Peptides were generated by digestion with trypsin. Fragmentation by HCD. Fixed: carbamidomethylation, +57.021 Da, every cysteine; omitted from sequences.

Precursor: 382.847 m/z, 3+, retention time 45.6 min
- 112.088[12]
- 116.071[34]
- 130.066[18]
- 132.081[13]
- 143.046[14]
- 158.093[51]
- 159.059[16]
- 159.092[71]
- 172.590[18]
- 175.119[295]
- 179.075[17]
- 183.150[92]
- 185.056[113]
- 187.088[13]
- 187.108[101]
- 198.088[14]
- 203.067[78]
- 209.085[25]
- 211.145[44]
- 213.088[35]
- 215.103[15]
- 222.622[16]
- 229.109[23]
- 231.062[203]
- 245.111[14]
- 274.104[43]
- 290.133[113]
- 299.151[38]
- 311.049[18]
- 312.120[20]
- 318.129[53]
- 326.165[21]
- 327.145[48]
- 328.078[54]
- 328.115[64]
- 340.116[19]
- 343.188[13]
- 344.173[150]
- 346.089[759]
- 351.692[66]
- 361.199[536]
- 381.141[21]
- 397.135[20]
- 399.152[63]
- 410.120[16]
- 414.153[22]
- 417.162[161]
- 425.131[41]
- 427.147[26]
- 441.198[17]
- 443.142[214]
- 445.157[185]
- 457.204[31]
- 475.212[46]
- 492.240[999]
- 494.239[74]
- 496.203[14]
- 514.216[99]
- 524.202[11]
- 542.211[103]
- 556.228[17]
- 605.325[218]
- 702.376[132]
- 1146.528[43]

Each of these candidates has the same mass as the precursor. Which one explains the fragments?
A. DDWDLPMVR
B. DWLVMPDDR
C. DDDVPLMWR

It is C, DDDVPLMWR.

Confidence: firm, 99%
Peak labels:
- y3, 492.240
- b3, 346.089
- y2, 361.199
- y1, 175.119
- y4, 605.325
- b2, 231.062
- b4, 445.157
- a4, 417.162
- y2-NH3, 344.173
- y5, 702.376
- MW-CO internal, 290.133
- b5, 542.211
- DV-CO internal, 187.108
- a5, 514.216
- PL-CO internal, 183.150
- a2, 203.067
- immonium W, 159.092
- y5 2+, 351.692
- b3-H2O, 328.078
- MW internal, 318.129
- y1-NH3, 158.093
- y3-NH3, 475.212
- PL internal, 211.145
- precursor, 1146.528
- b4-H2O, 427.147
- y2-NH3 2+, 172.590
- DV internal, 215.103
- y2-H2O, 343.188
- immonium R-NH3, 112.088
- b5-H2O, 524.202